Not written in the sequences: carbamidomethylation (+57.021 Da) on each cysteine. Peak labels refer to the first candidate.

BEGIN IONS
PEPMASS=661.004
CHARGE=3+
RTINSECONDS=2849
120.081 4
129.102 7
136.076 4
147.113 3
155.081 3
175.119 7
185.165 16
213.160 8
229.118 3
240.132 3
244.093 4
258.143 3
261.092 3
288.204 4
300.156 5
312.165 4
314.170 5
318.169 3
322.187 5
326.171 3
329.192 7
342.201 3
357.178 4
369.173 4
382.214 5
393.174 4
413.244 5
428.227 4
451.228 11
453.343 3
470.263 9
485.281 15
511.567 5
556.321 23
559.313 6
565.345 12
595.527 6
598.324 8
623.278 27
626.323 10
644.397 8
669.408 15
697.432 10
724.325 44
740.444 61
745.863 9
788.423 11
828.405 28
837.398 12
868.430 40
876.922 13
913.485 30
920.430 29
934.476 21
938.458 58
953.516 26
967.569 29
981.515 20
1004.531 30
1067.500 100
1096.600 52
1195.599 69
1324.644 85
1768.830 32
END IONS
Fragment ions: 1067.500 = y9, 1324.644 = y11, 1195.599 = y10, 938.458 = y8, 724.325 = y6, 1768.830 = y15, 920.430 = y8-18, 623.278 = y5, 934.476 = y16(2+), 185.165 = a2, 837.398 = y7, 451.228 = y3, 213.160 = b2, 175.119 = y1, 314.170 = internal EAL, 322.187 = y2, 300.156 = internal VEA, 413.244 = b4, 120.081 = immonium F, 240.132 = internal EK-18, 258.143 = internal EK, 342.201 = b3, 229.118 = internal VE, 261.092 = internal ME
Plausible peptides:
* IVEALMEKETLTGDEFR - 99%
Modified residues: none
Elemental formula: C86H141N21O30S
Protein's organism: Chlamydomonas reinhardtii
Precursor neutral mass: 1979.990 Da
Order not shown by the fragments: L5-M6, G13-D14

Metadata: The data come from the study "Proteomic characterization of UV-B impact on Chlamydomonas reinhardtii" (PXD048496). Source species: Chlamydomonas reinhardtii. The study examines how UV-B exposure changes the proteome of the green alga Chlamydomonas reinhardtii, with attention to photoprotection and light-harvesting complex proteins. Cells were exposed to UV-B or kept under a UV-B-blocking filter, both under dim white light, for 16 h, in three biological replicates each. Conditions of this sample: material: cells, membrane-enriched pellet; treatment: UV-B; time: 16 h; medium: High Salt Medium. The enzyme used for digestion was trypsin. Instrument | Q Exactive HF.